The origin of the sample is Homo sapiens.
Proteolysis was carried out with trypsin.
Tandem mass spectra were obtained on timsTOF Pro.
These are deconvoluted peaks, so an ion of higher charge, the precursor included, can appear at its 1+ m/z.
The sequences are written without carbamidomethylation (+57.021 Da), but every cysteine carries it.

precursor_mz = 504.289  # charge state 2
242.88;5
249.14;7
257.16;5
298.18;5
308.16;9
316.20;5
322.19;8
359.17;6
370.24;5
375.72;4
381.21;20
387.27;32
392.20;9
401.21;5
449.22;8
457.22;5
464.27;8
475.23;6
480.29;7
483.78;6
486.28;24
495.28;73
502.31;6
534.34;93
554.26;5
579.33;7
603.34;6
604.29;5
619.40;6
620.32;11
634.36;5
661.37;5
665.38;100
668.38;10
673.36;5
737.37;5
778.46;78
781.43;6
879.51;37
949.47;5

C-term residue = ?
That is arginine (R).

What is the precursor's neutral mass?
With 1.00728 as the proton mass, (m/z − 1.00728) × 2 = 1006.563 Da.

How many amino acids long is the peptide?
It has 8 residues.

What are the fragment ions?
387.27 y3 +LVR, 534.34 y4 +F, 665.38 y5 +M, 778.46 y6 +L, 879.51 y7 +T, 257.16 y2-NH3, 370.24 y3-NH3, 495.28 precursor-H2O^2+, 392.20 internal LMF

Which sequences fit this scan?
#1 QTLMFLVR 0.99

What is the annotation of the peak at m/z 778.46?
The signal at m/z 778.46 corresponds to y6, namely the last 6 residues (LMFLVR), charge 1+.